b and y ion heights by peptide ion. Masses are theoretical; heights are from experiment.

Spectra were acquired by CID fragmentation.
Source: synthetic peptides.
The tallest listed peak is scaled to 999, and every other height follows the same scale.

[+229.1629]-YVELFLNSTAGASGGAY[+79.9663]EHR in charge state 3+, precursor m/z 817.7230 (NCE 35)
312.1779 90 y2
342.6287 40 y4^2
378.1472 40 y5^2
393.2336 30 b1
406.6580 50 y6^2
435.1687 70 y7^2
441.2205 190 y3
478.6847 210 y8^2
492.3019 70 b2
514.2033 100 y9^2
542.7141 120 y10^2
578.2326 140 y11^2
621.3445 250 b3
628.7564 80 y12^2
672.2725 190 y13^2
684.2501 390 y4
729.2939 460 y14^2
734.4286 549 b4
755.2872 340 y5
785.8359 999 y15^2
812.3087 100 y6
859.3701 70 y16^2
869.3301 769 y7
881.4970 809 b5
915.9122 240 y17^2
956.3622 849 y8
980.4335 50 y18^2
994.5811 529 b6
1027.3993 250 y9
1029.9677 120 y19^2
1084.4208 699 y10
1108.6240 360 b7
1139.0249 150 b19^2
1155.4579 360 y11
1195.6560 130 b8
1256.5056 70 y12
1296.7037 50 b9
1343.5376 50 y13
1367.7408 60 b10
1424.7623 50 b11
1495.7994 50 b12
1582.8314 10 b13

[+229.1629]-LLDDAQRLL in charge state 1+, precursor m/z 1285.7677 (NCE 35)
401.2871 10 y3
456.3383 30 b2
529.3456 30 y4
571.3653 120 b3
600.3828 989 y5
686.3922 220 b4
715.4097 999 y6
757.4293 70 b5
830.4366 70 y7
885.4879 130 b6
943.5208 40 y8
1041.5890 400 b7
1154.6731 320 b8

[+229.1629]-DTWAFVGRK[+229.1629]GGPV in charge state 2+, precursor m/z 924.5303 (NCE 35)
345.1971 60 b1
446.2448 40 b2
573.3533 20 y9^2
608.8718 20 y10^2
632.3242 40 b3
686.4398 60 y5
701.9115 30 y11^2
703.3613 150 b4
752.4353 999 y12^2
760.4429 60 b9^2
788.9537 40 b10^2
817.4644 150 b11^2
842.5410 30 y6
850.4297 110 b5
865.9908 110 b12^2
899.5624 120 y7
949.4981 50 b6
998.6309 50 y8
1006.5195 20 b7
1145.6992 60 y9
1162.6206 20 b8
1216.7363 70 y10
1402.8157 30 y11
1503.8634 30 y12

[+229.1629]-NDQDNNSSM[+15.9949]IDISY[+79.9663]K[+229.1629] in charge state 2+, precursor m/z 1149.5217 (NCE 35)
344.2131 60 b1
376.2757 200 y1
459.2401 509 b2
587.2986 110 b3
619.3054 110 y2
641.3036 20 y8^2
702.3256 829 b4
706.3374 380 y3
741.8411 20 y10^2
798.8625 20 y11^2
816.3685 160 b5
819.4215 999 y4
856.3760 20 y12^2
920.4053 90 y13^2
930.4114 240 b6
934.4484 380 y5
977.9188 50 y14^2
1017.4435 190 b7
1047.5325 230 y6
1104.4755 210 b8
1194.5679 40 y7
1251.5109 100 b9
1281.6000 130 y8
1364.5950 150 b10
1368.6320 70 y9
1479.6219 450 b11
1482.6749 70 y10
1592.7059 160 b12
1596.7178 310 y11
1679.7380 20 b13
1711.7448 30 y12
1922.7677 20 b14
1954.8303 10 y14

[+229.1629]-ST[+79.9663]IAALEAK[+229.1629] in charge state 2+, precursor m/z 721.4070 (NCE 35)
317.2022 40 b1
376.2757 110 y1
447.3128 270 y2
498.2162 200 b2
576.3555 170 y3
611.3003 80 b3
682.3374 240 b4
689.4395 500 y4
753.3745 150 b5
760.4766 320 y5
831.5137 589 y6
866.4586 110 b6
944.5978 999 y7
995.5012 140 b7
1066.5383 40 b8

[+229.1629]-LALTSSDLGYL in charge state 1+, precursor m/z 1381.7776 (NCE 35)
414.2914 60 b2
527.3754 140 b3
628.4232 150 b4
715.4551 90 b5
802.4872 80 b6
917.5141 999 b7
1030.5981 619 b8
1087.6196 679 b9
1250.6830 839 b10

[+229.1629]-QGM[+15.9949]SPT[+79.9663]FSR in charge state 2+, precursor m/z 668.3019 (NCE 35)
262.1510 160 y2
295.6203 10 y4^2
344.1467 20 y5^2
358.2288 80 b1
409.2194 999 y3
415.2502 90 b2
461.1805 20 y7^2
489.6912 50 y8^2
562.2856 210 b3
590.2334 230 y4
649.3177 400 b4
687.2862 50 y5
746.3704 120 b5
774.3182 90 y6
921.3536 10 y7
927.3845 220 b6
978.3751 60 y8
1074.4529 160 b7
1161.4849 80 b8

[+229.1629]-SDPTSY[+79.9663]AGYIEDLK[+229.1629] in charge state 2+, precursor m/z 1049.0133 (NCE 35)
317.2022 30 b1
376.2757 120 y1
432.2292 999 b2
489.3598 509 y2
569.3213 10 y8^2
604.3867 130 y3
630.3297 50 b4
717.3616 30 b5
733.4293 150 y4
734.3521 30 y10^2
833.4023 20 y12^2
846.5134 150 y5
890.9158 20 y13^2
960.3913 40 b6
1009.5767 450 y6
1031.4285 260 b7
1066.5981 130 y7
1088.4498 30 b8
1137.6353 120 y8
1251.5132 90 b9
1364.5973 100 b10
1380.6649 40 y9
1467.6970 90 y10
1493.6399 80 b11
1568.7446 110 y11
1608.6669 310 b12
1665.7975 749 y12
1721.7509 70 b13
1780.8243 30 y13

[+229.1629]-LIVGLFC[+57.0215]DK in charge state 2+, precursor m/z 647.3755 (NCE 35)
262.1397 130 y2
341.6651 10 y5^2
343.2543 260 b1
370.1758 20 y6^2
422.1704 270 y3
456.3383 260 b2
555.4067 320 b3
569.2388 519 y4
612.4282 450 b4
682.3229 40 y5
725.5123 999 b5
739.3444 210 y6
838.4128 170 y7
872.5807 490 b6
951.4968 200 y8
1032.6113 170 b7
1147.6383 330 b8

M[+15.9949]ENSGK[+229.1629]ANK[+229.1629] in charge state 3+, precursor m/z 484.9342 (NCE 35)
277.0853 195 b2
281.1815 22 y3^2
376.2757 304 y1
391.1282 152 b3
446.7234 586 b6^2
459.8105 195 y4^2
478.1602 152 b4
488.3212 43 y5^2
490.3187 282 y2
531.8372 869 y6^2
535.1817 22 b5
539.2634 217 b8^2
561.3558 478 y3
588.8587 999 y7^2
653.3800 109 y8^2

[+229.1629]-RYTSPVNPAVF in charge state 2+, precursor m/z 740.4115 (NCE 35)
265.1547 20 y2
433.2445 50 y4
467.2714 20 b6^2
524.2928 90 b7^2
572.8193 80 b8^2
608.3378 470 b9^2
650.3823 20 b3
657.8720 999 b10^2
933.5355 60 b6
1047.5785 180 b7
1215.6683 30 b9

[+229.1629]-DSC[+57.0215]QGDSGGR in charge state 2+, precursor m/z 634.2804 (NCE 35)
289.1619 10 y3
345.1971 140 b1
376.1939 769 y4
432.2292 30 b2
491.2209 10 y5
548.2423 30 y6
592.2598 50 b3
676.3009 10 y7
720.3184 80 b4
777.3398 50 b5
836.3315 30 y8
892.3668 999 b6
923.3636 190 y9
979.3989 40 b7
1036.4203 30 b8
1093.4418 50 b9